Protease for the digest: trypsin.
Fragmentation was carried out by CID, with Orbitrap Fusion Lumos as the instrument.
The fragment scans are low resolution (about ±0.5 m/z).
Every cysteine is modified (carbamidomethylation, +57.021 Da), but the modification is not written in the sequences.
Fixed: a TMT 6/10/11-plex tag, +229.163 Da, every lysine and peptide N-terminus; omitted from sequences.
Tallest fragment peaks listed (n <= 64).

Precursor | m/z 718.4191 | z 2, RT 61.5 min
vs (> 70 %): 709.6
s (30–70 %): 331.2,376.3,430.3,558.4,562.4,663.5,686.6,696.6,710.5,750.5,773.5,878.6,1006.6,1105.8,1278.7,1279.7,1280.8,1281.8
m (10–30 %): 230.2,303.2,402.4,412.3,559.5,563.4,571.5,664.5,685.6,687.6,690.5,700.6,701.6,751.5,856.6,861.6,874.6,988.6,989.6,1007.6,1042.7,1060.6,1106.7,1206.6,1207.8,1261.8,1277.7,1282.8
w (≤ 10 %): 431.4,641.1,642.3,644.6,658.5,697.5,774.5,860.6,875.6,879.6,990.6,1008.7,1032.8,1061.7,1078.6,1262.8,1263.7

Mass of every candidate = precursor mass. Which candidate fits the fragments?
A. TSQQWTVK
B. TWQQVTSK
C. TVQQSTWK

C
Matched b and y fragment ions: 5 for A, 6 for B and 14 for C.

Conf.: 99%
Peaks accounted for: y1 = 376.3, y2 = 562.4, y3 = 663.5, y4 = 750.5, y5 = 878.6, y6 = 1006.6, y7 = 1105.8, b1 = 331.2, b2 = 430.3, b3 = 558.4, b4 = 686.6, b5 = 773.5, b6 = 874.6, b7 = 1060.6, y6-H2O = 988.6, y6-NH3 = 989.6, b2-H2O = 412.3, b6-H2O = 856.6, b7-H2O = 1042.7, a1 = 303.2, a2 = 402.4, p-H2O 2+ = 709.6, b2 iso1 = 431.4, b3 iso1 = 559.5, y2 iso1 = 563.4, y3 iso1 = 664.5, b4 iso1 = 687.6, y4 iso1 = 751.5, b5 iso1 = 774.5, b6 iso1 = 875.6, y5 iso1 = 879.6, y6-NH3 iso1 = 990.6, y6 iso1 = 1007.6, b7 iso1 = 1061.7, y7 iso1 = 1106.7